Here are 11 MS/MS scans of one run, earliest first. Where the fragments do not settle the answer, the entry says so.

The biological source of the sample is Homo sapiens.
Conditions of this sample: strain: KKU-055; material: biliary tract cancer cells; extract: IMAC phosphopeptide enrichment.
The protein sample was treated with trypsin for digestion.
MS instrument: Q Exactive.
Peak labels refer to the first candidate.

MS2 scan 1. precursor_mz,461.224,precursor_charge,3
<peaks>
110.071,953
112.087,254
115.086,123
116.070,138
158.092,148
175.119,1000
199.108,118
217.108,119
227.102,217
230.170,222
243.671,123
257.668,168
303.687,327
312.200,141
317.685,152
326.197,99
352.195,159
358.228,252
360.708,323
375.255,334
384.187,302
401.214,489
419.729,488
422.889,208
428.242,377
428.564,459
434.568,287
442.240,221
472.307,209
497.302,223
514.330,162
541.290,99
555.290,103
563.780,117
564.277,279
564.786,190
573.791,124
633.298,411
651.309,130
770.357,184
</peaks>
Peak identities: 175.119 [y(1)], 401.214 [y(3)], 564.277 [y(4)], 358.228 [b(1)], 514.330 [b(2)], 257.668 [b(2) 2+], 326.197 [b(3) 2+], 158.092 [y(1)-NH3], 384.187 [y(3)-NH3], 633.298 [y(5)-H3PO4], 770.357 [y(6)-H3PO4], 497.302 [b(2)-NH3], 317.685 [b(3)-NH3 2+], 360.708 [b(4)-H3PO4 2+], 442.240 [b(5)-H3PO4 2+], 555.290 [b(7)-H3PO4 2+], 428.564 [p-H3PO4 3+], 199.108 [int(PE-CO)], 227.102 [int(PE)], 110.071 [imm. H], 112.087 [imm. R-NH3], 230.170 [cleaved tag]
Putative peptide: [TMT6plex]-QRHS[Phospho]YPER (confident)
Chemical formula: C53[13C]4H90N18[15N]O19P; Cleavages seen: 6 of 7; Protein: GTPase-activating protein and VPS9 domain-containing protein 1 (GAPVD1, Q14C86)

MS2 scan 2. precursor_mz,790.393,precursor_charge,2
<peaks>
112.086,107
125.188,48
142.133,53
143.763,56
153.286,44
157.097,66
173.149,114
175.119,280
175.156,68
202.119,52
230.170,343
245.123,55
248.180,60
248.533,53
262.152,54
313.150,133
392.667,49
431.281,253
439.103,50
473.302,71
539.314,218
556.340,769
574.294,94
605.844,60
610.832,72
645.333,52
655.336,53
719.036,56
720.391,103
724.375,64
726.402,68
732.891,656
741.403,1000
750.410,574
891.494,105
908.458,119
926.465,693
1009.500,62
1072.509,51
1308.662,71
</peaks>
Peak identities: 175.119 [y(1)], 262.152 [y(2)], 574.294 [y(5)], 645.333 [y(6)], 926.465 [y(9)], 473.302 [b(2)], 245.123 [y(2)-NH3], 908.458 [y(9)-H2O], 1009.500 [y(10)-H3PO4], 556.340 [b(3)-H3PO4], 610.832 [b(10)-H3PO4 2+], 741.403 [p-H3PO4 2+], 313.150 [int(PSQ)], 112.086 [imm. R-NH3], 230.170 [cleaved tag]
Putative peptide: [TMT6plex]-SRT[Phospho]PPSAPSQSR (confident)
Chemical formula: C59[13C]4H108N20[15N]O24P; Cleavages seen: 6 of 11; Protein: Serine/arginine repetitive matrix protein 2 (SRRM2, Q9UQ35)

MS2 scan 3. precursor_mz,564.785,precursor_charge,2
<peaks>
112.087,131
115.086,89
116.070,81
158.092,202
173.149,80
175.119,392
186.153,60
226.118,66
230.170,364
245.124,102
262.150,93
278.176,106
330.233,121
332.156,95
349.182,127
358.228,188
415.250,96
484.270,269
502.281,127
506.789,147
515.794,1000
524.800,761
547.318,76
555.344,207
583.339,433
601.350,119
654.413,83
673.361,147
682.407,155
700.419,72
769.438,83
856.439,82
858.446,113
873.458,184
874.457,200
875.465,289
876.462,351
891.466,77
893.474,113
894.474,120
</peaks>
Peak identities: 175.119 [y(1)], 262.150 [y(2)], 349.182 [y(3)], 547.318 [y(5)], 358.228 [b(1)], 415.250 [b(2)], 158.092 [y(1)-NH3], 245.124 [y(2)-NH3], 332.156 [y(3)-NH3], 673.361 [y(7)-H3PO4], 484.270 [b(3)-H3PO4], 583.339 [b(4)-H3PO4], 682.407 [b(5)-H3PO4], 769.438 [b(6)-H3PO4], 330.233 [a(1)], 515.794 [p-H3PO4 2+], 112.087 [imm. R-NH3], 230.170 [cleaved tag]
Putative peptide: [TMT6plex]-QGS[Phospho]VVSSR (confident)
Chemical formula: C40[13C]4H79N13[15N]O18P; Cleavages seen: 6 of 7; Protein: FERM domain-containing protein 8 (FRMD8, Q9BZ67)

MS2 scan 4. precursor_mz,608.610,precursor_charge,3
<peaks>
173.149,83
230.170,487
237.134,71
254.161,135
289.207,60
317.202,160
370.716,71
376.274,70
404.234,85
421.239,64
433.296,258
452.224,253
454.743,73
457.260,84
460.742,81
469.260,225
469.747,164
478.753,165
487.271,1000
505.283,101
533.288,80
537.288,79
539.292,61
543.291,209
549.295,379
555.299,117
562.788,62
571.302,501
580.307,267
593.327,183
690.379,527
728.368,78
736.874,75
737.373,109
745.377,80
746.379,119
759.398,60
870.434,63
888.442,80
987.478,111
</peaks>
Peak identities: 376.274 [y(1)], 433.296 [y(2)], 593.327 [y(3)], 690.379 [y(4)], 317.202 [b(1)], 404.234 [b(2)], 759.398 [y(5)-H3PO4], 888.442 [y(6)-H3PO4], 571.302 [y(8)-H3PO4 2+], 487.271 [b(3)-H3PO4], 370.716 [b(5)-H3PO4 2+], 289.207 [a(1)], 254.161 [int(PR)], 230.170 [cleaved tag]
Putative peptide: [TMT6plex]-SST[Phospho]PRES[Phospho]PC[Carbamidomethyl]GK[TMT6plex] (confident)
Chemical formula: C63[13C]8H122N18[15N]2O29P2S; Cleavages seen: 6 of 10

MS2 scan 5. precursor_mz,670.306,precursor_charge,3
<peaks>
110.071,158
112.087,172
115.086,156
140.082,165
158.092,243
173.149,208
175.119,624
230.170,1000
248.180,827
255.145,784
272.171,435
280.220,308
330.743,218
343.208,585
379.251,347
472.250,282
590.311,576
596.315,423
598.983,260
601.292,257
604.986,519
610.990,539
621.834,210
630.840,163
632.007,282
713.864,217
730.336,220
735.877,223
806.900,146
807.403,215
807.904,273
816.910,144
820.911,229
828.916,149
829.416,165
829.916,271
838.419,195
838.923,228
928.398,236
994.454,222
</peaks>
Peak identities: 175.119 [y(1)], 272.171 [y(2)], 343.208 [y(3)], 472.250 [y(4)], 601.292 [y(5)], 730.336 [y(6)], 158.092 [y(1)-NH3], 255.145 [y(2)-NH3], 928.398 [y(8)-H3PO4], 379.251 [b(3)-H3PO4 2+], 112.087 [imm. R-NH3], 230.170 [cleaved tag]
Putative peptide: [TMT6plex]-K[TMT6plex]TS[Phospho]QS[Phospho]EEEEAPR (likely); or [TMT6plex]-K[TMT6plex]T[Phospho]SQS[Phospho]EEEEAPR (unlikely)
Protein: [F-actin]-monooxygenase MICAL3 (MICAL3, Q7RTP6)

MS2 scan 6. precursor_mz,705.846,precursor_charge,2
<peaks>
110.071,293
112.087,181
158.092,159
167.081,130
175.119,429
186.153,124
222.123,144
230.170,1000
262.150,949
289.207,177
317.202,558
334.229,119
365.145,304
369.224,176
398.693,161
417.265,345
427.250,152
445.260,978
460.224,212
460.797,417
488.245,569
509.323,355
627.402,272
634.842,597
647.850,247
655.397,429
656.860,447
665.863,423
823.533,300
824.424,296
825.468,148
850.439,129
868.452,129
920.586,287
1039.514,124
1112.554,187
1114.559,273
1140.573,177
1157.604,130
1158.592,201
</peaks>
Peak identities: 175.119 [y(1)], 262.150 [y(2)], 488.245 [y(4)], 317.202 [b(1)], 445.260 [b(2)], 655.397 [b(4)], 158.092 [y(1)-NH3], 868.452 [y(8)-H3PO4], 427.250 [b(2)-H2O], 825.468 [b(6)-H3PO4], 289.207 [a(1)], 417.265 [a(2)], 627.402 [a(4)], 656.860 [p-H3PO4 2+], 112.087 [imm. R-NH3], 230.170 [cleaved tag]
Putative peptide: [TMT6plex]-SQPLTS[Phospho]PESR (probable)
Chemical formula: C53[13C]4H97N15[15N]O23P; Cleavages seen: 6 of 9; Protein: Utrophin (UTRN, P46939)

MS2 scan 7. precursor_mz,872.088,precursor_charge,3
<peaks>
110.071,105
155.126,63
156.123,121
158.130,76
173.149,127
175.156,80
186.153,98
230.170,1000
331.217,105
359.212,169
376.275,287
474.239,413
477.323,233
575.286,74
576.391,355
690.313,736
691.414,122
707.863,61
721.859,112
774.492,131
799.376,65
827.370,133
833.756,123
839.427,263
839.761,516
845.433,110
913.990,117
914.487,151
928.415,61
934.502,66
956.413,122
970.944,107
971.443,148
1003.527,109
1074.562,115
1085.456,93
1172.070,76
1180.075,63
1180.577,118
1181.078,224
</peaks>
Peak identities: 376.275 [y(1)], 477.323 [y(2)], 576.391 [y(3)], 691.414 [y(4)], 934.502 [y(6)], 359.212 [b(1)], 474.239 [b(2)], 575.286 [b(3)], 690.313 [b(4)], 827.370 [b(5)], 956.413 [b(6)], 1085.456 [b(7)], 721.859 [b(8) 2+], 1003.527 [y(7)-H3PO4], 1074.562 [y(8)-H3PO4], 913.990 [y(12)-H3PO4 2+], 970.944 [b(13)-H3PO4 2+], 331.217 [a(1)], 799.376 [a(5)], 928.415 [a(6)], 839.427 [p-H3PO4 3+], 110.071 [imm. H], 230.170 [cleaved tag], 839.761 [p-H3PO4 3+ iso1], 914.487 [y(12)-H3PO4 2+ iso1], 971.443 [b(13)-H3PO4 2+ iso1]
Putative peptide: [TMT6plex]-EDTDHEEK[TMT6plex]AS[Phospho]NEDVTK[TMT6plex] (confident)
Chemical formula: C97[13C]12H176N24[15N]3O44P; Cleavages seen: 13 of 15; Protein: PC4 and SFRS1-interacting protein (PSIP1, O75475)

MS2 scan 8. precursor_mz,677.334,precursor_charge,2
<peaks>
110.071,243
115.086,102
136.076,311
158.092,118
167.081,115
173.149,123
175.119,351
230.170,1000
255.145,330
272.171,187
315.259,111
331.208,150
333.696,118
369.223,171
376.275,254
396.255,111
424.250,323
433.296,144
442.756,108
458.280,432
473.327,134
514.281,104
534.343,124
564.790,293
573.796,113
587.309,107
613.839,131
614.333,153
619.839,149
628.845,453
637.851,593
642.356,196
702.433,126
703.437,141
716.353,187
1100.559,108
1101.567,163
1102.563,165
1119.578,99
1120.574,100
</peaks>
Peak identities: 175.119 [y(1)], 272.171 [y(2)], 642.356 [y(6)], 458.280 [b(2)], 158.092 [y(1)-NH3], 255.145 [y(2)-NH3], 614.333 [b(4)-H3PO4], 315.259 [a(1)], 230.170 [cleaved tag]
Putative peptide: [TMT6plex]-LDSS[Phospho]PVSSPR (likely); or [TMT6plex]-LDS[Phospho]SPVSSPR (unlikely)
Protein: Zinc finger C3H1 domain-containing protein (ZFC3H1, O60293)

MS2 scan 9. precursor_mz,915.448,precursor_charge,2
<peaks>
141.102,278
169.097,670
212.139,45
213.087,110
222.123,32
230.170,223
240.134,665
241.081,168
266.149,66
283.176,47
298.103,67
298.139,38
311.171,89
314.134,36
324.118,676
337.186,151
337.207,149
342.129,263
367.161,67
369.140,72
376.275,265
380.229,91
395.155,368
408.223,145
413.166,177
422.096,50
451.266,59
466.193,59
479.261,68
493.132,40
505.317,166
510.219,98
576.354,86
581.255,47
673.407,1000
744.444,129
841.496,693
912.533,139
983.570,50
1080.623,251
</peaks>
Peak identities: 376.275 [y(1)], 505.317 [y(2)], 576.354 [y(3)], 673.407 [y(4)], 744.444 [y(5)], 841.496 [y(6)], 912.533 [y(7)], 983.570 [y(8)], 1080.623 [y(9)], 241.081 [b(2)-H3PO4], 342.129 [b(3)-H3PO4], 422.096 [b(3)-H2O], 413.166 [b(4)-H3PO4], 493.132 [b(4)-H2O], 510.219 [b(5)-H3PO4], 581.255 [b(6)-H3PO4], 141.102 [int(AP-CO)], 169.097 [int(AP)], 240.134 [int(APA)], 266.149 [int(PAP)], 298.139 [int(PAE)], 311.171 [int(APAA)], 337.186 [int(PAAP)], 408.223 [int(PAAPA)], 479.261 [int(PAAPAA)], 230.170 [cleaved tag]
Putative peptide: [Acetyl]-S[Phospho]ETAPAAPAAPAPAEK[TMT6plex] (probable); or [Acetyl]-SET[Phospho]APAAPAAPAPAEK[TMT6plex] (unlikely)
Chemical formula: C74[13C]4H126N18[15N]O29P; Cleavages seen: 9 of 15; Protein: Histone H1.4 (H1-4, P10412)

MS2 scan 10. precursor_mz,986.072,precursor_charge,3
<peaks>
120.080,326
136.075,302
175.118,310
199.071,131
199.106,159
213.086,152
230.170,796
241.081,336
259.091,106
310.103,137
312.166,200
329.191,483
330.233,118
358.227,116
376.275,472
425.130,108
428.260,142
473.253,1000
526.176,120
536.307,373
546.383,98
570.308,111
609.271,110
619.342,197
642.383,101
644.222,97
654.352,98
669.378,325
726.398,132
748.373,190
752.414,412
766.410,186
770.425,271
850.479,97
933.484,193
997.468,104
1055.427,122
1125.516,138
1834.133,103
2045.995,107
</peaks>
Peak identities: 376.275 [y(1)], 536.307 [y(2)], 358.227 [b(1)], 473.253 [b(2)], 570.308 [b(3)], 669.378 [b(4)], 770.425 [b(5)], 933.484 [b(6)], 619.342 [y(3)-CH4SO], 766.410 [y(4)-CH4SO], 752.414 [b(5)-H2O], 330.233 [a(1)], 213.086 [int(DP)], 241.081 [int(EE-H2O)], 259.091 [int(EE)], 120.080 [imm. F], 136.075 [imm. Y], 230.170 [cleaved tag]
Putative peptide: [TMT6plex]-QDPVTYIS[Phospho]ET[Phospho]DEEDDFM[Oxidation]C[Carbamidomethyl]K[TMT6plex] (likely); or [TMT6plex]-QDPVTY[Phospho]IS[Phospho]ETDEEDDFM[Oxidation]C[Carbamidomethyl]K[TMT6plex] (unlikely)
Protein: Replication factor C subunit 1 (RFC1, P35251)

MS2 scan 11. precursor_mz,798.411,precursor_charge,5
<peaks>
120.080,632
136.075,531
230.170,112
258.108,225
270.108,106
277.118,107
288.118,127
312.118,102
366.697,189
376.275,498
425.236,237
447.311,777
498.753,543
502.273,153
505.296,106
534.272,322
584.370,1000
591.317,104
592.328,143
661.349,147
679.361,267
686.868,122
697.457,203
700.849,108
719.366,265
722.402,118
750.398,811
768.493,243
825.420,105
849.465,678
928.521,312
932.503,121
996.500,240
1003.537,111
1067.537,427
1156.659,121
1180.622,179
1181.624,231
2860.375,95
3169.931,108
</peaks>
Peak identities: 376.275 [y(1)], 447.311 [y(2)], 584.370 [y(3)], 697.457 [y(4)], 768.493 [y(5)], 928.521 [y(6)], 505.296 [b(2)], 592.328 [b(3)], 679.361 [b(4)], 750.398 [b(5)], 849.465 [b(6)], 996.500 [b(7)], 1067.537 [b(8)], 1180.622 [b(9)], 661.349 [b(4)-H2O], 932.503 [b(7)-CH4SO], 1003.537 [b(8)-CH4SO], 722.402 [a(5)], 258.108 [int(QE)], 270.108 [int(EAS-H2O)], 277.118 [int(FE)], 288.118 [int(EAS)], 120.080 [imm. F], 136.075 [imm. Y], 230.170 [cleaved tag], 1181.624 [b(9) iso1]
Putative peptide: [TMT6plex]-FQSSAVM[Oxidation]ALQEASEAYLVGLFEDTNLC[Carbamidomethyl]AIHAK[TMT6plex] (probable)
Chemical formula: C171[13C]8H281N41[15N]2O55S2; Cleavages seen: 14 of 31; Protein: Histone H3.2 (H3C15, Q71DI3)